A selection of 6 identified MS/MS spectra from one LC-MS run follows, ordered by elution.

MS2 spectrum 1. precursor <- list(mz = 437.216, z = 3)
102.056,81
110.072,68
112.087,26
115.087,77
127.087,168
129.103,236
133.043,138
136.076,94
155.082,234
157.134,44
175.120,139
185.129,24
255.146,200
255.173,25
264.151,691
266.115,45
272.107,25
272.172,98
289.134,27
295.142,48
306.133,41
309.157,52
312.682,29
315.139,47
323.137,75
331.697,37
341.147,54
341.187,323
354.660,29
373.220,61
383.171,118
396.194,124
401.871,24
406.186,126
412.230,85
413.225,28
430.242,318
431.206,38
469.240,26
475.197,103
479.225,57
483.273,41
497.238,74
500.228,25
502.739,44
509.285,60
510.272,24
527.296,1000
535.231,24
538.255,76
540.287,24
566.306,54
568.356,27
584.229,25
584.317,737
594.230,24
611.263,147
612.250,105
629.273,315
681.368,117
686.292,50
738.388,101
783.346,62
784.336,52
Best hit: C[Carbamidomethyl]KEGPGPGPGTPR, 98%
Bond coverage: 10 of 12; Source protein: Histone-lysine N-methyltransferase 2B (KMT2B, Q9UMN6); Observed mass: 1308.626 Da
Marked peaks: 102.06 imm(E), 112.09 imm(R-NH3), 127.09 internal GP-CO, 133.04 a1, 155.08 internal GP, 175.12 y1, 255.15 y2-NH3, 264.15 y5++, 272.11 b2-NH3, 272.17 y2, 289.13 b2, 306.13 b6-H2O++, 309.16 internal GPGP, 315.14 b6++, 341.15 internal EGPG, 341.19 y7++, 354.66 b7-H2O++, 373.22 y3, 383.17 b8-H2O++, 412.23 y4-H2O, 430.24 y4, 475.20 b4, 502.74 y11-NH3++, 509.29 y5-H2O, 510.27 y5-NH3, 527.30 y5, 566.31 y6-H2O, 584.32 y6, 611.26 b6-H2O, 612.25 b6-NH3, 629.27 b6, 681.37 y7, 738.39 y8, 783.35 b8

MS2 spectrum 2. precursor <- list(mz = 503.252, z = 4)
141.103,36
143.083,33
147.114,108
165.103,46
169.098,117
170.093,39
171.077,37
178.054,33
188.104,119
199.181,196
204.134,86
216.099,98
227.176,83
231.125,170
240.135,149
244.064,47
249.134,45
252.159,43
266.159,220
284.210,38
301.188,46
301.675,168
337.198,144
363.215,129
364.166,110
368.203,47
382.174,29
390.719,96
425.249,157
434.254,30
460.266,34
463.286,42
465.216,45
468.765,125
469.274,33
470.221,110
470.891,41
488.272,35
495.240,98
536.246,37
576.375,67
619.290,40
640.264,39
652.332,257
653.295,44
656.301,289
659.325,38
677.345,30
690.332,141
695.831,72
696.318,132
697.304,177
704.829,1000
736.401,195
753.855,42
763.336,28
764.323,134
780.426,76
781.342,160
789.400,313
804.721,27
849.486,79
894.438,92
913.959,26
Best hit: KHPAAPPGGRPFTC[Carbamidomethyl]ATC[Carbamidomethyl]GK, 99%
Bond coverage: 11 of 18; Source protein: Zinc finger protein 746 (ZNF746, Q6NUN9); Observed mass: 2008.979 Da
Marked peaks: 147.11 y1, 169.10 b5+++, 204.13 y2, 240.14 internal PAA, 249.13 b2-NH3, 266.16 b2, 301.68 b6++, 363.22 b3, 364.17 y3, 368.20 internal PGGR, 434.25 b4, 465.22 y4, 470.22 y13+++, 536.25 y5, 656.30 y12++, 695.83 y13-H2O++, 696.32 y13-NH3++, 704.83 y13++

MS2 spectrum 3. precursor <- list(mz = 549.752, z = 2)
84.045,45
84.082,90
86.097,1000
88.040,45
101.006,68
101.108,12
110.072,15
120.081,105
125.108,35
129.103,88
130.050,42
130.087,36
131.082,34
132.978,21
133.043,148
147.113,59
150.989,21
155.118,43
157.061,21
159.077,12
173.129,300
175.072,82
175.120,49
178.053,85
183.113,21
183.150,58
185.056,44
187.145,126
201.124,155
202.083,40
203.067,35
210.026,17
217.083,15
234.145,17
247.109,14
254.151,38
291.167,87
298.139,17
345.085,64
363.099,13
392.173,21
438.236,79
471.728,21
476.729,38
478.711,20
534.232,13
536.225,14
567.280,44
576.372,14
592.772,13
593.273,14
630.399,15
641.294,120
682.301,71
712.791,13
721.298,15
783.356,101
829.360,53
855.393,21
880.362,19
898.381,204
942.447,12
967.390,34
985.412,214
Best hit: LSDTDEFGSK, 99%
Bond coverage: 9 of 9; Source protein: Methylcytosine dioxygenase TET1 (TET1, Q8NFU7); Observed mass: 1097.489 Da
Marked peaks: 84.05 imm(E-H2O), 84.08 imm(K-NH3), 86.10 imm(L/I), 88.04 imm(D), 101.11 imm(K), 120.08 imm(F), 129.10 y1-H2O, 130.09 y1-NH3, 147.11 y1, 173.13 a2, 175.07 internal SD-CO, 183.11 b2-H2O, 185.06 internal SD-H2O, 201.12 b2, 203.07 internal SD, 217.08 internal DT, 234.15 y2, 291.17 y3, 298.14 b3-H2O, 438.24 y4, 567.28 y5, 682.30 y6, 783.36 y7, 880.36 y8-H2O, 898.38 y8, 985.41 y9

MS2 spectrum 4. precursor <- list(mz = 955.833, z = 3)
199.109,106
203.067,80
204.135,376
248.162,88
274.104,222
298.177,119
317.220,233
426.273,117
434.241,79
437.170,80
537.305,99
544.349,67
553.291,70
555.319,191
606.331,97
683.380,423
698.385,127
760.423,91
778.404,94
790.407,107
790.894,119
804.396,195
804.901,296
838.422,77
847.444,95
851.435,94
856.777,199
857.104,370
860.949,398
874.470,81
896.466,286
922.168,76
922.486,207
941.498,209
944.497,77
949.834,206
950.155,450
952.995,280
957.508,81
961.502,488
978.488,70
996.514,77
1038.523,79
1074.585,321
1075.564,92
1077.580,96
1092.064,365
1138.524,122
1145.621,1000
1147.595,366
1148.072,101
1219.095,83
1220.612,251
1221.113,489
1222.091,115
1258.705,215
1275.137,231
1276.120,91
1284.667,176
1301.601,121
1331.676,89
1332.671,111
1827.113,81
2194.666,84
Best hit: TPVKEQPQLTSTC[Carbamidomethyl]HIAISNSENLLGK, 99%
Bond coverage: 16 of 25; Source protein: Proliferation marker protein Ki-67 (MKI67, P46013); Observed mass: 2864.477 Da
Marked peaks: 199.11 b2, 204.14 y2, 298.18 b3, 317.22 y3, 426.27 b4, 537.31 b5-H2O, 544.35 y5, 553.29 b10-NH3++, 555.32 b5, 683.38 b6, 698.39 y13++, 760.42 y7, 778.40 y14++, 804.40 b14++, 804.90 b14++ isotope, 856.78 y23+++, 860.95 b15++, 874.47 y8, 896.47 b16++, 944.50 b17-NH3++, 949.83 p-H2O+++, 950.16 p-NH3+++, 953.00 b17++, 961.50 y9, 996.51 b18++, 1074.59 y10, 1092.06 y20++, 1145.62 y11, 1147.60 y21-NH3++, 1220.61 y22++, 1221.11 y22++ isotope, 1258.71 y12, 1275.14 b23++, 1284.67 y23++, 1331.68 b24++

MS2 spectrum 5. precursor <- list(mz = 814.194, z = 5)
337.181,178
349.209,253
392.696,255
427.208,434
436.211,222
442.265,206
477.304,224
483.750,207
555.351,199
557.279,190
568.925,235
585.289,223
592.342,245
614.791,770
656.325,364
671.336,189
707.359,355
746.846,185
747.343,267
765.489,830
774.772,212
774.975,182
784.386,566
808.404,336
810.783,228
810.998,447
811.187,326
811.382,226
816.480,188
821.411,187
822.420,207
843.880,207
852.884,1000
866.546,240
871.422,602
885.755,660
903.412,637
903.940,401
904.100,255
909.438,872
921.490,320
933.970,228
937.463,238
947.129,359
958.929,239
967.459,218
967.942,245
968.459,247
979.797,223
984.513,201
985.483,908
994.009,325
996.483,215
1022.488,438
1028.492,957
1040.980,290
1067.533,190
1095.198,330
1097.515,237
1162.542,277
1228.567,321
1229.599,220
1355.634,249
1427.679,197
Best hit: TPKEEAQSLEDLAGFKELFQTPDHTEESTTDDKTTK, 99%
Bond coverage: 22 of 35; Source protein: Proliferation marker protein Ki-67 (MKI67, P46013); Observed mass: 4065.934 Da
Marked peaks: 349.21 y3, 392.70 b7++, 427.21 b8-H2O++, 436.21 b8++, 477.30 y4, 483.75 b9-H2O++, 557.28 b10++, 568.93 y15+++, 585.29 b5, 614.79 b11++, 656.33 b6, 671.34 b12++, 707.36 y6, 746.85 y13++, 747.34 y13++ isotope, 784.39 b7, 808.40 y7, 810.78 p-NH3^5, 843.88 y15-H2O++, 852.88 y15++, 871.42 b8, 885.76 y23+++, 903.41 y16++, 909.44 y8, 937.46 b17++, 947.13 y25+++, 958.93 y17-NH3++, 967.46 b9-NH3, 968.46 b9-NH3 isotope, 984.51 b9, 985.48 y26+++, 994.01 b18++, 996.48 y9, 1028.49 y27+++, 1040.98 y18++, 1067.53 b19++, 1095.20 y29+++, 1097.52 y19++, 1228.57 b11, 1355.63 y12

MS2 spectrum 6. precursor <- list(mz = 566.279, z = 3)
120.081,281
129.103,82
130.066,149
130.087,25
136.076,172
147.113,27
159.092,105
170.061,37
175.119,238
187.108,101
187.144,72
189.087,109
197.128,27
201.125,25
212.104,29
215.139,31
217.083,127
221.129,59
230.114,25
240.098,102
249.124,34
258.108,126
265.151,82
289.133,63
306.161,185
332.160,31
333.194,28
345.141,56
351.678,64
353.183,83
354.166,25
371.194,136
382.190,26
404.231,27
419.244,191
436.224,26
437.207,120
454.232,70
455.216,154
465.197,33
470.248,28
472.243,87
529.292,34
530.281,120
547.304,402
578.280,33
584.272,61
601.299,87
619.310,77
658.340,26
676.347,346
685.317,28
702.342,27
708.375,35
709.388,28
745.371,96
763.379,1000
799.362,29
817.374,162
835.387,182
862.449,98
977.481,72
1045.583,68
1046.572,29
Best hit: QEITFTDVSEQLMR, 99%
Bond coverage: 12 of 13; Source protein: Zinc finger protein 148 (ZNF148, Q9UQR1); Observed mass: 1695.815 Da
Marked peaks: 120.08 imm(F), 175.12 y1, 187.11 internal VS, 187.14 internal IT-CO, 189.09 internal TD-CO, 197.13 internal IT-H2O, 215.14 internal IT, 217.08 internal TD, 221.13 internal TF-CO, 230.11 a2, 240.10 b2-H2O, 249.12 internal TF, 258.11 b2, 289.13 y2-NH3, 306.16 y2, 345.14 internal SEQ, 353.18 b3-H2O, 354.17 b3-NH3, 371.19 b3, 382.19 y6++, 419.24 y3, 454.23 b4-H2O, 455.22 b4-NH3, 465.20 internal TFTD, 472.24 b4, 529.29 y4-H2O, 530.28 y4-NH3, 547.30 y4, 601.30 b5-H2O, 619.31 b5, 658.34 y5-H2O, 676.35 y5, 702.34 b6-H2O, 745.37 y6-H2O, 763.38 y6, 817.37 b7-H2O, 835.39 b7, 862.45 y7, 977.48 y8

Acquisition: Biological source: Homo sapiens. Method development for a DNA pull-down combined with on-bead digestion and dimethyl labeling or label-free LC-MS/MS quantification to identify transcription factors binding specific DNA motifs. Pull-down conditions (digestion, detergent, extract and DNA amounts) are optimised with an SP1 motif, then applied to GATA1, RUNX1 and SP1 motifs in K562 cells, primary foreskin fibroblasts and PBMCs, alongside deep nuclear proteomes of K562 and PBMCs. The sample: treatment: SP1 motif DNA; method: label-free; reduction/alkylation: DTT and iodoacetamide. The protease here was trypsin. Fragmentation = HCD.